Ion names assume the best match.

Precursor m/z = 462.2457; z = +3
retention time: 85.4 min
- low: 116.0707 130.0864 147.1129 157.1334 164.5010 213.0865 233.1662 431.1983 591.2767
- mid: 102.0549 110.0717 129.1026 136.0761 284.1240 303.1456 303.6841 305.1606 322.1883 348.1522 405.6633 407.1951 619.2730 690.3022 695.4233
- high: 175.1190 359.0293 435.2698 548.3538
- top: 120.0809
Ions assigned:
mz,ion
120.08,imm F
136.08,imm Y
175.12,y1
213.09,int PD
284.12,int PDA
305.16,y2-NH3
322.19,y2
407.20,b3
435.27,y3
548.35,y4
591.28,a5
619.27,b5
690.30,b6
695.42,y5
What it could be: {"KDYPDAFLLFR": "99%"}
Share of listed intensity explained: 68%; Cleavages seen: 7 of 10; Source protein: DNA mismatch repair protein MutS (mutS, Q8DRW8); Protein positions: 18-28; Organism: Streptococcus mutans; Residues the ladder does not order: K1-Y3, P4-D5

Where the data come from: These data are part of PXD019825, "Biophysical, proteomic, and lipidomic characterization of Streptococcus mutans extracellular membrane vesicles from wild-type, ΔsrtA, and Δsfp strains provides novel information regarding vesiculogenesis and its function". Species: Streptococcus mutans serotype C. Experimental condition: material: cytoplasmic membrane; medium: Terleckyj defined medium; genotype: wild type. The peptides come from proteins digested with trypsin. Note that the instrument was Q Exactive HF.